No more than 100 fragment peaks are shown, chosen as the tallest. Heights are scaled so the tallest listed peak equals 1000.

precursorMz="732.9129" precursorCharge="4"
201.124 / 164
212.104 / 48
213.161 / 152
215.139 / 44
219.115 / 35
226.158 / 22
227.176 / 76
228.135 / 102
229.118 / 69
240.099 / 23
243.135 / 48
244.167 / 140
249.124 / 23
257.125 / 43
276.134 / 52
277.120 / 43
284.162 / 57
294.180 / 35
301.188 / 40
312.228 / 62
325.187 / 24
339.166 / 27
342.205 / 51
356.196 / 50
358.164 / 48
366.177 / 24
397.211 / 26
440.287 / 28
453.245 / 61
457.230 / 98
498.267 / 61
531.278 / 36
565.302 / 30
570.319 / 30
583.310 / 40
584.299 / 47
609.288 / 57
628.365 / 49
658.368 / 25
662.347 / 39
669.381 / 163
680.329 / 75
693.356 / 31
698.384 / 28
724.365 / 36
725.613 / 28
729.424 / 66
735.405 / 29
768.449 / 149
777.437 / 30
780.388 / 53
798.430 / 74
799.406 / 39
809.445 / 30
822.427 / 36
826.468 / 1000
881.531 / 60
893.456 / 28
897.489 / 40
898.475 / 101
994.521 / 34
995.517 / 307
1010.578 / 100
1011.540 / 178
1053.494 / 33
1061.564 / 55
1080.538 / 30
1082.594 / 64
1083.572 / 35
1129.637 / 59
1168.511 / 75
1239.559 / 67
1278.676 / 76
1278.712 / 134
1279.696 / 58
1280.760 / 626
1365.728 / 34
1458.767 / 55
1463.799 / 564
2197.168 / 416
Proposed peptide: IVVVEEVIEVQQVVSPVAGQPTTSPVPK, near certain
Calculated monoisotopic mass: 2927.6219 Da
Mass error: +0.2 ppm
Explained intensity: 42%
Bonds covered: 15 of 27
Protein match: Plectin isoform X1 (plecb, A0A8M9PDC8)
Position in protein: 1342-1369
Observed mass: 2927.622 Da
Labelled peaks:
244.17	y2
440.29	y4
628.37	y6
729.42	y7
826.47	y8
1011.54	y10
1082.59	y11
1278.71	y13
1365.73	y14
213.16	b2
312.23	b3
669.38	b6
768.45	b7
881.53	b8
1010.58	b9
809.45	y8-NH3
994.52	y10-NH3
228.14	int(VAG)
257.13	int(AGQ)
284.16	int(VSP)
294.18	int(PVP)
325.19	int(PVAG)
342.21	int(EVI)
356.20	int(VQQ)
358.16	int(VEE)
453.25	int(PVAGQ)
457.23	int(VVEE)
583.31	int(PTTSPV)

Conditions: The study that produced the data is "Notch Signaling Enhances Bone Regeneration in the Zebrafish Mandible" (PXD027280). This sample is of Danio rerio origin. Conditions of this sample: material: regenerating mandible tissue. Proteins were subjected to digestion with trypsin. Instrument for these spectra: Q Exactive HF. Fragments with a clear isotope pattern were recalculated as singly charged ions.